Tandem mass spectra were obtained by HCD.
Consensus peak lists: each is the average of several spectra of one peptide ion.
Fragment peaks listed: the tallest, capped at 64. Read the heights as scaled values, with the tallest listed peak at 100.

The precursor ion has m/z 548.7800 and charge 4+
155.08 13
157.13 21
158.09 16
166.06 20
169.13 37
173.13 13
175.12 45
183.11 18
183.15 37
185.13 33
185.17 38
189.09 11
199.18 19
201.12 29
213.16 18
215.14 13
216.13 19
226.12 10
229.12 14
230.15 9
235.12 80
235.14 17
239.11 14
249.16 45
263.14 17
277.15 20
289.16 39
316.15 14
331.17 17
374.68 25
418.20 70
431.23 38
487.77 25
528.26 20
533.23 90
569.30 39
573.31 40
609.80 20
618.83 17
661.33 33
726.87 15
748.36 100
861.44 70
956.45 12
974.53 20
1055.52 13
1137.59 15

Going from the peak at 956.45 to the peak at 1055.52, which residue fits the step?
A difference of 99.07 is observed; it matches valine (V), residue mass 99.07.

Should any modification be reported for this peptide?
No, none.

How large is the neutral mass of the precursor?
The calculation (m/z − 1.00728) × 4 returns 2191.091 Da.

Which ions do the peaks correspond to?
748.36 y7+, 533.23 y5+, 235.12 b2+, 861.44 y8+, 418.20 y4+, 175.12 y1+, 249.16 int(YI-CO), 569.30 y10++, 289.16 y3+, 431.23 y8++, 661.33 y6+, 201.12 int(LS), 374.68 y7++, 487.77 y9++, 277.15 int(YI), 609.80 b10++, 528.26 b9++, 974.53 y9+, 216.13 int(SK), 183.11 int(LS-H2O), 331.17 y6++, 618.83 y11++, 235.14 int(VY-CO), 263.14 int(VY), 158.09 y1-NH3+, 1137.59 y10+, 726.87 y13++, 316.15 int(SEV), 239.11 int(HT), 229.12 int(EV), 1055.52 b9+, 173.13 int(LS-CO), 956.45 b8+, 230.15 int(TK)

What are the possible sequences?
PHTKFESEVYILSKDEGGR
Conf.: very high, 99%

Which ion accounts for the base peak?
Peak at m/z 748.36, assigned y7+: the last 7 residues (SKDEGGR), charge 1+.

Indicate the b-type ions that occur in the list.
b2, b8, b9 and b10.

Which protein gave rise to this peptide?
Elongation factor Tu 2 (tufB, P0CE48), residues 301 to 319; number of other genes with the same peptide: 1.

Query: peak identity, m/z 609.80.
The identity of the m/z 609.80 peak is b10++: the first 10 residues (PHTKFESEVY), charge 2+.